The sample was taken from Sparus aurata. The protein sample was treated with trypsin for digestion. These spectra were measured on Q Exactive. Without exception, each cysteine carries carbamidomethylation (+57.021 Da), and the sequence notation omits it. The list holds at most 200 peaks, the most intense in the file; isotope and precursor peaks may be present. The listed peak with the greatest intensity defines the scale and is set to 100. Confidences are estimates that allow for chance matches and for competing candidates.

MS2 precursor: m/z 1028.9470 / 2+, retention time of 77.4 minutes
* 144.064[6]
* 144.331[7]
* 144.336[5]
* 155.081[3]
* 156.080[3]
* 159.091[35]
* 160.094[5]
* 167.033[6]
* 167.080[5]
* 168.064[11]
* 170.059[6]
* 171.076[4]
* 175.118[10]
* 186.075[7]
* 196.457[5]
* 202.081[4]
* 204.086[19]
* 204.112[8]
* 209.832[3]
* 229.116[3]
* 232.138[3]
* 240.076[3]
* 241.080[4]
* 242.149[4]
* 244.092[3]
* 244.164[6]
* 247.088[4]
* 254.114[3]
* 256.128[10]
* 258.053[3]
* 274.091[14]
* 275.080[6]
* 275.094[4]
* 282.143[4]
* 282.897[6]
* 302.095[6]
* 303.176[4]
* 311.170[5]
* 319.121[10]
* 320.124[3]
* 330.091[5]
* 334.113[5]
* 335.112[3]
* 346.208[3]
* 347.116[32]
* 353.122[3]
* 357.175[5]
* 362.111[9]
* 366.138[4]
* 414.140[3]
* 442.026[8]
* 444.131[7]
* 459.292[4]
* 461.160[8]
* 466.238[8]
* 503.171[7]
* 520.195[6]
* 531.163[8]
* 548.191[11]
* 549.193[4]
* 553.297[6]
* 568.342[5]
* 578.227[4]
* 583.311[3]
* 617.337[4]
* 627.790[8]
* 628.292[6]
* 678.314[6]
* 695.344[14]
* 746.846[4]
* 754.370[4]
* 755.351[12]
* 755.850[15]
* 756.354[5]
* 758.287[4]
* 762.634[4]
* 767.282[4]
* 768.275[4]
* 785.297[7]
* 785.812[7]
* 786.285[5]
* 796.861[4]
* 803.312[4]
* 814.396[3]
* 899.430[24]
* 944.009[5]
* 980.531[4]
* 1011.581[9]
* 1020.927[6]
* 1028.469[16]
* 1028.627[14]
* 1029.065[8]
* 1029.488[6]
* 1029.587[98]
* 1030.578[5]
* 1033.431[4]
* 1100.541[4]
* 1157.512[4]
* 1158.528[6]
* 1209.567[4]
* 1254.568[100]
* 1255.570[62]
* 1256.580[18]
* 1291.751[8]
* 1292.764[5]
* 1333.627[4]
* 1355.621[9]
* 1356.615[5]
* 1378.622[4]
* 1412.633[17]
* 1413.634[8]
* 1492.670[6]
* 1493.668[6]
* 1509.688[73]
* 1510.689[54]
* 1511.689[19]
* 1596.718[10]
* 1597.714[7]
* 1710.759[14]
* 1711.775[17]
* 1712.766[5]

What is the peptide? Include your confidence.
WCNSPGTPEEGFTQYQR
ID confidence: almost certain

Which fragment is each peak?
175.118 y1 +R | 303.176 y2 +Q | 466.238 y3 +Y | 695.344 y5 +TQ | 899.430 y7 +GF | 1157.512 y9 +EE | 1254.568 y10 +P | 627.790 y10(2+) | 1355.621 y11 +T | 678.314 y11(2+) | 1412.633 y12 +G | 1509.688 y13 +P | 755.351 y13(2+) | 1596.718 y14 +S | 1710.759 y15 +N | 347.116 b2 +WC | 461.160 b3 +N | 548.191 b4 +S | 803.312 b7 +PGT | 1492.670 y13-NH3 | 746.846 y13-NH3(2+) | 444.131 b3-NH3 | 531.163 b4-NH3 | 785.297 b7-H2O | 786.285 b7-NH3 | 319.121 a2 | 520.195 a4 | 155.081 internal PG | 202.081 internal NS | 256.128 internal PGT | 275.080 internal CN | 362.111 internal CNS | 159.091 W immonium | 160.094 W immonium+i | 320.124 a2+i | 549.193 b4+i | 628.292 y10(2+)+i | 755.850 y13(2+)+i | 756.354 y13(2+)+2i | 1255.570 y10+i | 1256.580 y10+2i | 1356.615 y11+i | 1413.634 y12+i | 1493.668 y13-NH3+i | 1510.689 y13+i | 1511.689 y13+2i | 1597.714 y14+i | 1711.775 y15+i | 1712.766 y15+2i

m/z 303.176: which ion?
Assignment for m/z 303.176: y2, i.e. the last 2 residues (QR), charge 1+.